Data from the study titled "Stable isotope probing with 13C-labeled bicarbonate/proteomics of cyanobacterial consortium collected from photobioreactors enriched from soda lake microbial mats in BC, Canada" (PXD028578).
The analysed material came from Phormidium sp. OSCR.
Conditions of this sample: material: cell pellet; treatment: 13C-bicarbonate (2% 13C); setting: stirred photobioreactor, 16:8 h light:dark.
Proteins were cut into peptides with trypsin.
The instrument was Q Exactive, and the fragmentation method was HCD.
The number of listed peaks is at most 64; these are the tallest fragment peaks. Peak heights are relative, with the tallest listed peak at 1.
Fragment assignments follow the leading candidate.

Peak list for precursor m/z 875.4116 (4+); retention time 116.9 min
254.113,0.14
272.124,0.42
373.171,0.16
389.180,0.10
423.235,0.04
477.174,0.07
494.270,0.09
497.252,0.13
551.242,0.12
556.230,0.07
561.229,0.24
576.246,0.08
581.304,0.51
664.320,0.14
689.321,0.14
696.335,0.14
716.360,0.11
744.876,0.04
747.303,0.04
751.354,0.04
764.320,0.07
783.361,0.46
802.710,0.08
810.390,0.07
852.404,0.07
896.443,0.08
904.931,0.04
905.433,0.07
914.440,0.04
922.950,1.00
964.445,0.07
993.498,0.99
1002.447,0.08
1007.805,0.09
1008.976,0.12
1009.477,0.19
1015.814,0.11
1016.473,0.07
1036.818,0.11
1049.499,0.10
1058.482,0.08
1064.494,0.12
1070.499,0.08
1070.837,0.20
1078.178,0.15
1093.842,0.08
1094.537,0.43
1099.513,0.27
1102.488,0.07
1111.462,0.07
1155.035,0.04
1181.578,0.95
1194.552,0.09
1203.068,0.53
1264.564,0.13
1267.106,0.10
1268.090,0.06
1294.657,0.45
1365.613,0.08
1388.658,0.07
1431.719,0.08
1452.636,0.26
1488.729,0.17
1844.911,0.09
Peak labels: 272.124 b3-H2O; 373.171 b4-H2O; 389.180 int(PYQ); 423.235 y3; 477.174 int(SNQM(ox)); 494.270 y4; 497.252 y9(2+); 551.242 int(PQMGH); 561.229 int(PYQGD); 581.304 y5; 664.320 int(PQMGHL); 696.335 y6; 716.360 y13(2+); 744.876 y14(2+); 783.361 y7; 810.390 y15(2+); 896.443 y8; 914.440 y17-NH3(2+); 922.950 y17(2+); 993.498 y9; 1002.447 b28(3+); 1007.805 y27(3+); 1008.976 y19(2+); 1009.477 y19(2+) 13C; 1036.818 y28(3+); 1064.494 y20-NH3(2+); 1070.499 y29(3+); 1070.837 y29(3+) 13C; 1094.537 y10; 1099.513 y30(3+); 1181.578 y11; 1267.106 y23(2+); 1294.657 y12; 1431.719 y13; 1488.729 y14; 1844.911 y17
Candidate peptides:
- TTSTSNQM(ox)VKPYQGDPQMGHLSTPISDSAFTR - very high, 99%
Mods: oxidation on M8 | Calculated mass: 3497.6191 Da | Matched intensity: 75% | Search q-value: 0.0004 | Measured neutral mass: 3497.617 Da